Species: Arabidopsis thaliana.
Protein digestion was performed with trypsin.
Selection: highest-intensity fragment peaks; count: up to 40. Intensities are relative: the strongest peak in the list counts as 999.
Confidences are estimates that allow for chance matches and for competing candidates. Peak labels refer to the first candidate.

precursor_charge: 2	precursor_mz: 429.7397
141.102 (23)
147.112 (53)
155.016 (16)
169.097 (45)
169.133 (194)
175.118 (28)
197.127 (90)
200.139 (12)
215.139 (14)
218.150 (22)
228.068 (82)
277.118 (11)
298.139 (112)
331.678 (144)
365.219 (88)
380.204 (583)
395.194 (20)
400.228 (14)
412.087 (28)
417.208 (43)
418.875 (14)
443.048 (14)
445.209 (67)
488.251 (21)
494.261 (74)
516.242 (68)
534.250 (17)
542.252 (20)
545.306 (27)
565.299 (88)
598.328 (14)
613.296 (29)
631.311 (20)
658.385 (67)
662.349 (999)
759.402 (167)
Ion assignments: 141.10 (PA-CO internal) | 147.11 (y1) | 169.10 (PA internal) | 169.13 (a2) | 197.13 (b2) | 200.14 (y2-H2O) | 218.15 (y2) | 277.12 (EF internal) | 298.14 (PAE internal) | 331.68 (y6++) | 365.22 (b4) | 380.20 (y7++) | 395.19 (PPAE internal) | 445.21 (PAEF internal) | 494.26 (b5) | 516.24 (PAEFA internal) | 565.30 (y5) | 613.30 (PPAEFA internal) | 662.35 (y6) | 759.40 (y7)
Ranking: {"VPPAEFAK": "99%"}
Mass error: +0.2 ppm; Intensity explained: 87%; Bonds covered: 7 of 7; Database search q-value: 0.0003; Neutral mass: 857.465 Da